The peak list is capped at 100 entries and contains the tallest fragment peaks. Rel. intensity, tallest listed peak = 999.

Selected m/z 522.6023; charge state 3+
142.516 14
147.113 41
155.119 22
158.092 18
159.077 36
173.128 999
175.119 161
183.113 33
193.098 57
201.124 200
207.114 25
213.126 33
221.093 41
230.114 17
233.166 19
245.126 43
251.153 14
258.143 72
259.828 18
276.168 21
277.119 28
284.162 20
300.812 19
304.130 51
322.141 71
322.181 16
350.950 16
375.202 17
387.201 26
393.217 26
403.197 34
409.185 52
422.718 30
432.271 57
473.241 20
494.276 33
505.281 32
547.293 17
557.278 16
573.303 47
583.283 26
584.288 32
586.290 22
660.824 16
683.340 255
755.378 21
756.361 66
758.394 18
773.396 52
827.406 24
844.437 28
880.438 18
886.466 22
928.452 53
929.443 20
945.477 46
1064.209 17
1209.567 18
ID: TVGYTVTAPEDTRR, 99%
Modified residues: none; Elemental formula: C66H108N20O24; Theoretical neutral mass: 1564.7845 Da; Mass error: +0.3 ppm; Backbone bonds with an ion: 9 of 13; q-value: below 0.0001; Measured neutral mass: 1564.785 Da; Order taken from the database: T1-V2, T5-V6, P9-E10, T12-R13
Ions assigned:
| m/z | ion |
|---|---|
| 173.128 | a2 |
| 683.340 | y12²⁺ |
| 201.124 | b2 |
| 175.119 | y1 |
| 258.143 | b3 |
| 322.141 | internal GYT |
| 756.361 | y6-NH3 |
| 193.098 | internal GY-CO |
| 432.271 | y3 |
| 928.452 | y8-NH3 |
| 773.396 | y6 |
| 304.130 | internal GYT-H2O |
| 573.303 | y10²⁺ |
| 945.477 | y8 |
| 221.093 | internal GY |
| 403.197 | b4-H2O |
| 183.113 | b2-H2O |
| 422.718 | y7²⁺ |
| 844.437 | y7 |
| 387.201 | y6²⁺ |
| 827.406 | y7-NH3 |
| 755.378 | y6-H2O |
| 473.241 | y8²⁺ |
| 158.092 | y1-NH3 |
| 547.293 | y4 |

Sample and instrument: The material is from Rattus norvegicus. Sample details: strain: Sprague-Dawley; material: liver; treatment: none (standard diet alone); dose: 0 mg/kg body weight; medium: standard diet; time: 12 weeks. The protease used was trypsin. Instrument: Q Exactive, HCD.